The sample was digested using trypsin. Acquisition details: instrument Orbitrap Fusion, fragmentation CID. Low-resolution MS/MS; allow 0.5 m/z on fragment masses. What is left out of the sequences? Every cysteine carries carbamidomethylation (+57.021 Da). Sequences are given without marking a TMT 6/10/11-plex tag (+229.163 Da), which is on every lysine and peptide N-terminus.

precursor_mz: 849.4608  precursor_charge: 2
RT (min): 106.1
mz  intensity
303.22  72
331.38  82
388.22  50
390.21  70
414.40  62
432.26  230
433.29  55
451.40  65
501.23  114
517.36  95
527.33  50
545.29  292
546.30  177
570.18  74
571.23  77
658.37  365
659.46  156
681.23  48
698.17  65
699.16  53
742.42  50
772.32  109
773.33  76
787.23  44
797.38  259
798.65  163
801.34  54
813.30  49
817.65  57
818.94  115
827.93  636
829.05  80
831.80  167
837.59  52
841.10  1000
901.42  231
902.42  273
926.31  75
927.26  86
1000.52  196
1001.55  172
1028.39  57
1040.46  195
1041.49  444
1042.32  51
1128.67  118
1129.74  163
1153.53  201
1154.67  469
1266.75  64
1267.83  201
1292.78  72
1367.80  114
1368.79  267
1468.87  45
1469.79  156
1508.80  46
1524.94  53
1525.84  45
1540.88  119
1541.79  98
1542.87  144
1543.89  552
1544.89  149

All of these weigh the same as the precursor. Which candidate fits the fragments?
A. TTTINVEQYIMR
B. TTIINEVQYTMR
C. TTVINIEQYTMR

Option: B; peptide: TTIINEVQYTMR. Matches (b and y ions) = 4 for A, 16 for B and 10 for C.

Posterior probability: 99%
Ion assignments: y4 = 570.18; y5 = 698.17; y6 = 797.38; y7 = 926.31; y8 = 1040.46; y9 = 1153.53; y10 = 1266.75; y11 = 1367.80; b2 = 432.26; b3 = 545.29; b4 = 658.37; b5 = 772.32; b6 = 901.42; b7 = 1000.52; b8 = 1128.67; y5-NH3 = 681.23; b3-H2O = 527.33; a1 = 303.22; a3 = 517.36; b2 isotope = 433.29; b4 isotope = 659.46